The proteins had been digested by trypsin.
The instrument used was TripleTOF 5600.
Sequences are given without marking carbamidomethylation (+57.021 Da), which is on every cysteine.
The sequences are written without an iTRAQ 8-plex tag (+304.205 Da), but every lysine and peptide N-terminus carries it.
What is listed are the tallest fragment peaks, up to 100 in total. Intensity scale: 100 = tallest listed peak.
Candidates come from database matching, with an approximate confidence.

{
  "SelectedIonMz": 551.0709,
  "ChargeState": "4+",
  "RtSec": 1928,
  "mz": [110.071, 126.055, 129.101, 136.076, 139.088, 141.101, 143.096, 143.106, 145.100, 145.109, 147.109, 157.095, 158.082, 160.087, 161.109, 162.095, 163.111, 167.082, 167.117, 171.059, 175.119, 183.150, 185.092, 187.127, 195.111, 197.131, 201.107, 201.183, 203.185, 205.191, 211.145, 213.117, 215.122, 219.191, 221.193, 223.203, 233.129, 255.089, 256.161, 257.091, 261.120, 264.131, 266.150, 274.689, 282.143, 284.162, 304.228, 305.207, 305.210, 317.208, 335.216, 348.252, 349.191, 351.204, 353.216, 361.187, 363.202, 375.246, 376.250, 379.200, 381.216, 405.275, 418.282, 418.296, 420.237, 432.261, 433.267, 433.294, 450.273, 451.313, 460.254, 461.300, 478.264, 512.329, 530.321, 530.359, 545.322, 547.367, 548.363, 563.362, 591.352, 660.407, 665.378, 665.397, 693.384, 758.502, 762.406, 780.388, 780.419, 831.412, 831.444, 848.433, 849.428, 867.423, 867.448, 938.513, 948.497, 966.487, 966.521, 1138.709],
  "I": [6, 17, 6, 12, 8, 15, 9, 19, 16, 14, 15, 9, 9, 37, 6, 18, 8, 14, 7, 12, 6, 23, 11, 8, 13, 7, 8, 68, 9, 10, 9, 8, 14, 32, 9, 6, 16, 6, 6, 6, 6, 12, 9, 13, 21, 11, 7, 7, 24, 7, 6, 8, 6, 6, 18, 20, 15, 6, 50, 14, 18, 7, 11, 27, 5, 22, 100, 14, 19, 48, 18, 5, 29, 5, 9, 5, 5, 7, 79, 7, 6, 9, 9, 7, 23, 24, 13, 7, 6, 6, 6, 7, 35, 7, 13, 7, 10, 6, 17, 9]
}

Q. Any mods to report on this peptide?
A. The answer is no.

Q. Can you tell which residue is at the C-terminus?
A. Lysine, symbol K.

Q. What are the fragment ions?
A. 451.313 y1+ +K, 548.363 y2+ +P, 274.689 y2++, 758.502 y4+ +PL, 1138.709 y8+, 376.250 b1+ +A, 433.267 b2+ +G, 530.321 b3+ +P, 693.384 b4+ +Y, 780.419 b5+ +S, 867.448 b6+ +S, 966.521 b7+ +V, 530.359 y2-H2O+, 512.329 y7-H2O++, 762.406 b5-H2O+, 849.428 b6-H2O+, 948.497 b7-H2O+, 348.252 a1+, 405.275 a2+, 264.131 internal-PPS-H2O, 266.150 internal-SVP-H2O, 282.143 internal-PPS, 284.162 internal-SVP, 478.264 internal-PPPSV, 136.076 Y immonium, 305.210 intact tag

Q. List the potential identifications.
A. AGPYSSVPPPSVPLPK (0.99)

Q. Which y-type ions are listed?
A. y1, y2, y4 and y8.

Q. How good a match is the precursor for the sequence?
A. By calculation the m/z is 551.0752, which means an error of -7.8 ppm.